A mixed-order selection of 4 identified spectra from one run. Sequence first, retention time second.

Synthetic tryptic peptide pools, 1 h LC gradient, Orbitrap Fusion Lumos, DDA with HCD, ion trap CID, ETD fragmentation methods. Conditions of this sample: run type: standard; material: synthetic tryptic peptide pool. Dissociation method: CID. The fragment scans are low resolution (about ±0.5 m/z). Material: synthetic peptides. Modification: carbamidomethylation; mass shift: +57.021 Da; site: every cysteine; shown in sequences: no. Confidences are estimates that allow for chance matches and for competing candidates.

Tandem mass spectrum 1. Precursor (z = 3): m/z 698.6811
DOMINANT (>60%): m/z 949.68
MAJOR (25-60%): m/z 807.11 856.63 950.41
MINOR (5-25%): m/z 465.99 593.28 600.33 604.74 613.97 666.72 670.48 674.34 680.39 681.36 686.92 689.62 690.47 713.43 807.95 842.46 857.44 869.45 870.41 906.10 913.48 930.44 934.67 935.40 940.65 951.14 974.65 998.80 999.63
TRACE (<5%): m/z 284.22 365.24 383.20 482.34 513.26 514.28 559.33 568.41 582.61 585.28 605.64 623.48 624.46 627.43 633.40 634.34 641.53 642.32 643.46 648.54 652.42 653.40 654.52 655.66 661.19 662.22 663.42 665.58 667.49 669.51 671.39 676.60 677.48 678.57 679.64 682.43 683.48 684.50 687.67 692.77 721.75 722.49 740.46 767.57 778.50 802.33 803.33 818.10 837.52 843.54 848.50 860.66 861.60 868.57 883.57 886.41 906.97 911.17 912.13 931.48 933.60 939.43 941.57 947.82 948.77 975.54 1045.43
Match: PVSVVGIFSYDGAQDQFHK
P(correct): 99%
Assignments: b4 383.20; b5 482.34; y4 559.33; b7 652.42; y5 674.34; y6 802.33; y14²⁺ 807.11; y15²⁺ 856.63; b9 886.41; y16²⁺ or b17²⁺ 906.10; y8 930.44; y8+i 931.48; y17²⁺ 949.68; y9 1045.43
RT: 44.2 min

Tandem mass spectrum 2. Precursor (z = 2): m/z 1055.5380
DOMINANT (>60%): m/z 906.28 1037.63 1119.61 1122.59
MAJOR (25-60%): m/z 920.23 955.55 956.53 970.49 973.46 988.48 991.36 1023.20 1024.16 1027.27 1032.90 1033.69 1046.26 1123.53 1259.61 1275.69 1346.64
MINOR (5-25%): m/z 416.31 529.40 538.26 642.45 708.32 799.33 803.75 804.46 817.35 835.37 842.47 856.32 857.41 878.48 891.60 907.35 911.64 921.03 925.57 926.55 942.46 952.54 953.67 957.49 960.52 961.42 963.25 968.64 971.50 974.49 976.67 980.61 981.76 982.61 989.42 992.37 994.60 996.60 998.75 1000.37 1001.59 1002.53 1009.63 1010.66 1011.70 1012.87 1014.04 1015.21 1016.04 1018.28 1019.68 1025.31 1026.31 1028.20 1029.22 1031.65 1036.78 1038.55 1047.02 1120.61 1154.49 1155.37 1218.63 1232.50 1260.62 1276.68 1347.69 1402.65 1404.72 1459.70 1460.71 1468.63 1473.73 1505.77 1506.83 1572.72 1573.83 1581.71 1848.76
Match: ISSTDFLSHPFGIAVFEDK
P(correct): 90%
Assignments: y4 538.26; y6 708.32; y8 878.48; y17²⁺ 955.55; b9-H2O 970.49; b9-H2O+i 971.50; b9 988.48; b9+i 989.42; prec-H2O²⁺ 1046.26; y10 1122.59; y10+i 1123.53; b11 1232.50; y11 1259.61; y11+i 1260.62; y12 1346.64; y12+i 1347.69; b13 1402.65; y13 1459.70; y13+i 1460.71; b14 1473.73; b15 1572.72; b15+i 1573.83
RT: 52.3 min

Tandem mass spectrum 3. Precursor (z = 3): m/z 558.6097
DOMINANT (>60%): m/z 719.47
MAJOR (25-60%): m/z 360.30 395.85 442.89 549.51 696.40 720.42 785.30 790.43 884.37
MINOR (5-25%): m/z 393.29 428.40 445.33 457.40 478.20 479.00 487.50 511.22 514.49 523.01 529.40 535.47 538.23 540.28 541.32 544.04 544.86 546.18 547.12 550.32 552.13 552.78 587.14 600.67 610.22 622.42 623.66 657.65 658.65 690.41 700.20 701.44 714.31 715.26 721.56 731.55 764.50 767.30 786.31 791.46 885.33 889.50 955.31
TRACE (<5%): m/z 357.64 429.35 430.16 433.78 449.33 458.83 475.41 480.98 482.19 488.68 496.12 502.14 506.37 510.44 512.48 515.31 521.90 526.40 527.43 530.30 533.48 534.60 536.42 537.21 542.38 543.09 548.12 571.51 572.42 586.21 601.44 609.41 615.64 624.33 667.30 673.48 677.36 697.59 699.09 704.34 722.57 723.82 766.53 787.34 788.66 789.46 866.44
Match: PDDEEGAAVAPGHPLAK
P(correct): 99%
Assignments: y7²⁺ 360.30; b8²⁺ 393.29; y8²⁺ 395.85; y4 428.40; y4+i 429.35; b9²⁺ 442.89; b10²⁺ 478.20; y12²⁺ 544.86; b5 586.21; y6 622.42; b7 714.31; y7 719.47; y7+i 720.42; y15²⁺ 731.55; b8 785.30; b8+i 786.31; y8 790.43; y8+i 791.46; b9 884.37; b9+i 885.33; y9 889.50; b10 955.31
RT: 22.2 min

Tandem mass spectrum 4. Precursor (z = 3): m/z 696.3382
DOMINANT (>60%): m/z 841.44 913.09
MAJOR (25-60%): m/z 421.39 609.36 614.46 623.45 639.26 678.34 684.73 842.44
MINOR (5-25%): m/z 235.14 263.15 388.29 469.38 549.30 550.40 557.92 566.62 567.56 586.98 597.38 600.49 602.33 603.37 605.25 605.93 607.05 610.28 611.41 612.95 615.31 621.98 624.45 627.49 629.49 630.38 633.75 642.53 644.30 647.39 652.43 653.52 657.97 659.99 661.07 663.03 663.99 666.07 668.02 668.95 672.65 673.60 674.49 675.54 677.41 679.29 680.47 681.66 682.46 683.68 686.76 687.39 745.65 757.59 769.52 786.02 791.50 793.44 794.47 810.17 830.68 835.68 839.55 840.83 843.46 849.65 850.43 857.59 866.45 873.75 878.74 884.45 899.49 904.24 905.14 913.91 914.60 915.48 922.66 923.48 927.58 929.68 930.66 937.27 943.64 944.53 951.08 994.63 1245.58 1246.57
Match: VYFPHLSACQDATQLLSH
P(correct): 99%
Assignments: a2 or y4²⁺ 235.14; b2 263.15; y4 469.38; y10²⁺ 586.98; y5 597.38; b10²⁺ 602.33; y16³⁺ 609.36; b5 644.30; b11²⁺ 659.99; y12²⁺ 666.07; b6 757.59; y7 769.52; b14²⁺ 810.17; y15²⁺ 839.55; b15-H2O²⁺ 857.59; b15²⁺ or y8-H2O 866.45; y8 884.45; y16²⁺ 913.09; y17²⁺ 994.63
RT: 42.8 min